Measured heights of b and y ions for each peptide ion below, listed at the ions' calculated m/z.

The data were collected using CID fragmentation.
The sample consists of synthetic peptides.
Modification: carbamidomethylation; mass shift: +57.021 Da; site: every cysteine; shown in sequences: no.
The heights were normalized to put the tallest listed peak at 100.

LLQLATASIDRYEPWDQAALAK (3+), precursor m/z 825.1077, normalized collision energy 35
(737.899,100) [b13²⁺]
(999.526,81) [y9]
(967.984,78) [y17²⁺]
(1003.503,76) [y18²⁺]
(1060.045,60) [y19²⁺]
(881.942,57) [y15²⁺]
(1124.074,57) [y20²⁺]
(1001.007,44) [b17²⁺]
(917.460,42) [y16²⁺]
(500.267,37) [y9²⁺]
(781.884,23) [y13²⁺]
(838.426,19) [y14²⁺]
(1474.790,19) [b13]
(673.377,17) [b12²⁺]
(1128.568,17) [y10]
(724.370,16) [y12²⁺]
(716.394,13) [y7]
(798.472,13) [b8]
(539.355,11) [b5]
(355.234,10) [b3]
(711.440,10) [b7]
(591.846,9) [b11²⁺]
(640.403,9) [b6]
(786.425,9) [b14²⁺]
(468.318,8) [b4]
(902.473,8) [y8]
(601.367,7) [y6]
(936.978,6) [b16²⁺]
(1036.526,6) [b18²⁺]
(1182.684,6) [b11]
(564.788,5) [y10²⁺]
(1164.105,5) [b21²⁺]
(646.320,4) [y11²⁺]
(879.465,4) [b15²⁺]
(911.556,4) [b9]
(1026.583,4) [b10]
(1072.045,4) [b19²⁺]
(1291.632,4) [y11]
(1345.747,4) [b12]
(473.308,3) [y5]
(1180.616,3) [y21²⁺]
(331.234,2) [y3]
(402.271,2) [y4]
(451.740,1) [y8²⁺]

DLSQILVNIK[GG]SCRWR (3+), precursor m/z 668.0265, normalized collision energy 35
(723.393,100) [y10²⁺]
(887.481,63) [y13²⁺]
(779.935,60) [y11²⁺]
(843.965,27) [y12²⁺]
(557.293,18) [b5]
(617.317,11) [y8²⁺]
(229.118,7) [b2]
(444.209,5) [b4]
(503.754,5) [y6²⁺]
(316.150,4) [b3]
(382.685,3) [y5²⁺]
(560.296,3) [y7²⁺]
(769.445,2) [b7]

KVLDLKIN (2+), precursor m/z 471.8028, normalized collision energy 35
(715.435,100) [y6]
(814.503,61) [y7]
(487.324,47) [y4]
(456.282,38) [b4]
(405.776,36) [b7²⁺]
(697.461,27) [b6]
(602.351,26) [y5]
(569.366,19) [b5]
(810.545,19) [b7]
(228.171,14) [b2]
(246.145,13) [y2]
(374.240,11) [y3]
(341.255,10) [b3]
(407.755,6) [y7²⁺]
(349.234,3) [b6²⁺]
(358.221,2) [y6²⁺]

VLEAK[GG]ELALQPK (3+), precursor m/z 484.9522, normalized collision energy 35
(620.848,100) [y10²⁺]
(556.345,52) [y5]
(449.256,20) [b7²⁺]
(244.166,16) [y2]
(213.160,14) [b2]
(677.390,12) [y11²⁺]
(669.429,9) [y6]
(372.224,7) [y3]
(335.218,6) [y6²⁺]
(520.809,5) [y8²⁺]
(655.377,5) [b5]
(784.420,5) [b6]
(413.239,4) [b4]
(541.316,4) [b9²⁺]
(798.472,4) [y7]
(243.158,3) [y4²⁺]
(342.202,3) [b3]
(392.714,3) [b6²⁺]
(605.346,3) [b10²⁺]
(278.676,2) [y5²⁺]
(399.740,2) [y7²⁺]
(186.616,1) [y3²⁺]
(328.192,1) [b5²⁺]
(653.872,1) [b11²⁺]
(897.504,1) [b7]

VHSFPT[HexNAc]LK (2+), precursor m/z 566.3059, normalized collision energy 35
(895.477,100) [y6]
(237.135,52) [b2]
(516.772,23) [y7²⁺]
(661.377,15) [y4]
(808.445,15) [y5]
(872.415,11) [b6]
(324.167,9) [b3]
(471.235,6) [b4]
(436.711,2) [b6²⁺]
(448.242,2) [y6²⁺]
(985.499,2) [b7]
(260.197,1) [y2]